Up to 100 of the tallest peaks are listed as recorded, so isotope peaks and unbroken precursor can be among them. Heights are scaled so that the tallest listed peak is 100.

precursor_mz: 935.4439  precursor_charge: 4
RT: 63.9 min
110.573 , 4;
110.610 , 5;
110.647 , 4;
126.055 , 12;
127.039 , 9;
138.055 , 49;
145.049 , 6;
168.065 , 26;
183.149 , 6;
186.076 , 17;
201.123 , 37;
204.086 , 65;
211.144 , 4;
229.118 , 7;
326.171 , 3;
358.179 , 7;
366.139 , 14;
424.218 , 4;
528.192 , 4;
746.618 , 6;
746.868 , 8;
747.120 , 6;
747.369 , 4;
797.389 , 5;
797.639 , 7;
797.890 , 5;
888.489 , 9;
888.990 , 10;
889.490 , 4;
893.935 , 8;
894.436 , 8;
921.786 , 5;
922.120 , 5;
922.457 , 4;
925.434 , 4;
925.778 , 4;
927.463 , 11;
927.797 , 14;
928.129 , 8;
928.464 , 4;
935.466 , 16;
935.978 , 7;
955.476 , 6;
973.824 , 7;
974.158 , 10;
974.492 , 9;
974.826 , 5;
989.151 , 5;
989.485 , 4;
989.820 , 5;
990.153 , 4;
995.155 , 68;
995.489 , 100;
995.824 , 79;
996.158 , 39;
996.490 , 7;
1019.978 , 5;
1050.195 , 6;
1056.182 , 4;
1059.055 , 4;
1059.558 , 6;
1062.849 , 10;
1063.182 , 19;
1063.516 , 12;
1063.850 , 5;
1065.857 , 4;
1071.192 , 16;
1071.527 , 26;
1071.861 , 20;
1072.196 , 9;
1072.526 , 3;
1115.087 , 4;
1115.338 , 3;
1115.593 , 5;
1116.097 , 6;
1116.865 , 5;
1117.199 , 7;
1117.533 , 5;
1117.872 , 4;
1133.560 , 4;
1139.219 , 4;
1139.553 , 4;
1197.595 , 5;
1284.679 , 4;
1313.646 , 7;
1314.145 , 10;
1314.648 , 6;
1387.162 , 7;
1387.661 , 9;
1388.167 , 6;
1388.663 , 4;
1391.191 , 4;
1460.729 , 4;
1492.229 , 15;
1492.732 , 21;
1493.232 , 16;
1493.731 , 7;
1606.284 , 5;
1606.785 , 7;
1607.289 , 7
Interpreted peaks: no ion series assigned
Interpretation: none found

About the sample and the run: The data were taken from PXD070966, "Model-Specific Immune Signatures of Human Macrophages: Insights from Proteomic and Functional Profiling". Origin (species): Homo sapiens. Cleavage enzyme: trypsin. Which instrument and fragmentation? Orbitrap Exploris 480 and HCD.